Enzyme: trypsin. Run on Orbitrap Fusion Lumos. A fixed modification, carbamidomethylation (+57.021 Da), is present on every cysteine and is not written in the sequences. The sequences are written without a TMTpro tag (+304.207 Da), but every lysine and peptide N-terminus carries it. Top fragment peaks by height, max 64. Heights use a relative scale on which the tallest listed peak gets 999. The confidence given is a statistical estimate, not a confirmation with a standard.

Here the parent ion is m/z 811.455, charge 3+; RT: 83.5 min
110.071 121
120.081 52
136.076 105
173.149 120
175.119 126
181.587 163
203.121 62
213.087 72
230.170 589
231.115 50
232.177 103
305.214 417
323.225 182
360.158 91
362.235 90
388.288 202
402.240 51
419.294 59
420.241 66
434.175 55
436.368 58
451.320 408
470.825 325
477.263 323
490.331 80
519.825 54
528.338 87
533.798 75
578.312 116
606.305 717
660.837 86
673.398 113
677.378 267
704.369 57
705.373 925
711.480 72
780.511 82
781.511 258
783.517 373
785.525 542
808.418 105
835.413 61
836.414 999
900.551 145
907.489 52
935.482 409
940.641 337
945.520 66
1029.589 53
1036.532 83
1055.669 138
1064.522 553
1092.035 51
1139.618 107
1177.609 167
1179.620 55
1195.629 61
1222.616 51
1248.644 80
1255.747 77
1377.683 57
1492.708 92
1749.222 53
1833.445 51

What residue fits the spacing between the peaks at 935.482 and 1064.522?
Difference 129.040, in line with glutamate (E) (residue mass 129.043).

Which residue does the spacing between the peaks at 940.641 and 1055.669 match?
The gap comes to 115.028. The residue that fits is asparagine (N) with deamidation, residue mass 115.027.

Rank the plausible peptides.
#1 GDEVMVELAEN[+0.9840]GKK (very high, 99%)

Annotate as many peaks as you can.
{"internal VM-CO": 203.121, "internal VM": 231.115, "cleaved tag": 305.214, "internal EVM": 360.158, "b1+": 362.235, "y1+": 451.320, "y3++": 470.825, "b2+": 477.263, "internal GK": 490.331, "y4-NH3++": 519.825, "y4++": 528.338, "a3+": 578.312, "b3+": 606.305, "a4+": 677.378, "b4+": 705.373, "a5+": 808.418, "b5+": 836.414, "a6+": 907.489, "b6+": 935.482, "y3+": 940.641, "a7+": 1036.532, "y4+": 1055.669, "b7+": 1064.522, "b8+": 1177.609, "b9+": 1248.644, "y6+": 1255.747, "b10+": 1377.683, "b11+": 1492.708}

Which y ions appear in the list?
y1, y3, y4 and y6.